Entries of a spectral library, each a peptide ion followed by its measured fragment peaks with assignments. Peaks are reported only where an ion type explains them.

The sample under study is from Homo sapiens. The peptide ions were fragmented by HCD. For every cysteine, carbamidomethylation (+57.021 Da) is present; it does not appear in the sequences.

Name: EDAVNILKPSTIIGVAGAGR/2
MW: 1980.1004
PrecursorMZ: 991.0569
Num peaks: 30
143.118 2 int AV-CO
171.113 2 int AV
175.119 6 y1+
185.093 3 int PS
228.134 5 int NI
242.187 2 int LK
285.157 4 int AVN
316.114 6 b3+
341.220 4 int NIL
397.174 3 b4-H2O+
415.184 3 b4+
511.216 3 b5-H2O+
512.204 3 b5-NH3+
513.273 2 y6-NH3+
529.225 9 b5+
587.327 4 y7+
613.870 3 y13++
624.297 7 b6-H2O+
625.287 5 b6-NH3+
642.309 15 b6+
738.373 3 b7-NH3+
755.393 6 b7+
783.977 4 y16++
869.029 6 y18++
982.059 8 prec-H2O++
1001.579 2 y11+
1098.627 100 y12+
1226.724 27 y13+
1339.810 23 y14+
1452.916 4 y15+
Match probability: 0.99

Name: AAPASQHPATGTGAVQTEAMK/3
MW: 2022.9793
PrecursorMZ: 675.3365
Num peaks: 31
104.053 23 immonium M
110.071 38 immonium H
115.087 94 a2+
129.102 25 y1-H2O+
141.102 51 int AP-CO
143.081 58 b2+
147.113 37 y1+
169.097 55 int AP
213.087 29 int TE-H2O
231.097 21 int TE
278.154 21 y2+
345.171 60 y6-H2O++
349.191 26 y3+
521.246 100 int PASQH
579.281 52 y5+
588.292 22 y12-H2O++
627.976 96 y19+++
672.334 23 y14-H2O++
681.338 41 y14++
689.330 20 y6-H2O+
690.316 20 y6-NH3+
707.339 78 y6+
806.405 51 y7+
857.414 39 y17++
877.437 21 y8+
892.933 38 y18++
934.467 49 y9+
941.460 90 y19++
1092.538 25 y11+
1193.581 29 y12+
1361.675 39 y14+
Match probability: 0.99

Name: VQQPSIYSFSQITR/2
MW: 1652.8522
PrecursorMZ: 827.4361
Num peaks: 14
120.082 3 immonium F
136.077 4 immonium Y
175.120 7 y1+
211.109 29 b2-NH3+
228.136 93 b2+
276.168 8 y2+
339.168 8 b3-NH3+
356.194 57 b3+
389.257 7 y3+
604.345 21 y5+
751.416 11 y6+
838.453 37 y7+
1298.683 100 y11+
1426.753 10 y12+
Match probability: 0.99